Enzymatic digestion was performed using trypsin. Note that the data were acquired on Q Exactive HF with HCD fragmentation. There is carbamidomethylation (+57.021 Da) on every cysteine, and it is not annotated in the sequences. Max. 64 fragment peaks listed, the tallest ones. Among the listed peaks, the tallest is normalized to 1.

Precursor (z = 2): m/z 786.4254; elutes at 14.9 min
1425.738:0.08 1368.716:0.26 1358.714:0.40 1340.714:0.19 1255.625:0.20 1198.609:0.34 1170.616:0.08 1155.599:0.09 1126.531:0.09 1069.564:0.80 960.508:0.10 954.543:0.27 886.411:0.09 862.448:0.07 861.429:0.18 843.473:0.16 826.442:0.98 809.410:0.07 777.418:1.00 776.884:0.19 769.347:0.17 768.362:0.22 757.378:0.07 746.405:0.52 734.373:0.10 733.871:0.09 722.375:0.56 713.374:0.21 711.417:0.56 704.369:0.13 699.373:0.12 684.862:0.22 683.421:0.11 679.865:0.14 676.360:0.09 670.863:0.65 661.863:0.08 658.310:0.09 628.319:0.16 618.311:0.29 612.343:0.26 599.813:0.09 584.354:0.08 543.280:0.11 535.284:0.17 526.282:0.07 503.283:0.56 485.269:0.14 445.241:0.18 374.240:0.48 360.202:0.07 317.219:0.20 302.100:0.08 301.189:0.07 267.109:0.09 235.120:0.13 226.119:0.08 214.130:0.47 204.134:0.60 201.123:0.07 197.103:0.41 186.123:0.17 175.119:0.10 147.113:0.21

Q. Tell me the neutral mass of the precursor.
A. 1570.836 Da [(m/z − 1.00728) × 2].

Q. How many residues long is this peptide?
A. Peptide length = 15 residues.

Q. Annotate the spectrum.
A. {"147.113": "y1", "204.134": "y2", "317.219": "y3", "374.240": "y4", "503.283": "y5", "618.311": "y6", "746.405": "y7", "861.429": "y8", "960.508": "y9", "1358.714": "y13", "679.865": "y13^2+", "214.130": "b2", "612.343": "b6", "711.417": "b7", "826.442": "b8", "954.543": "b9", "1069.564": "b10", "535.284": "b10^2+", "1198.609": "b11", "599.813": "b11^2+", "1255.625": "b12", "628.319": "b12^2+", "1368.716": "b13", "684.862": "b13^2+", "1425.738": "b14", "713.374": "b14^2+", "186.123": "y2-H2O", "485.269": "y5-H2O", "1340.714": "y13-H2O", "670.863": "y13-H2O^2+", "197.103": "b2-NH3", "809.410": "b8-NH3", "526.282": "b10-H2O^2+", "704.369": "b14-H2O^2+", "584.354": "a6", "683.421": "a7", "1170.616": "a11", "777.418": "prec-H2O^2+", "302.100": "int. DEG"}

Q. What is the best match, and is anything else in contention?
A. GRPSTIVDKDEGLGK
Probability correct: 0.99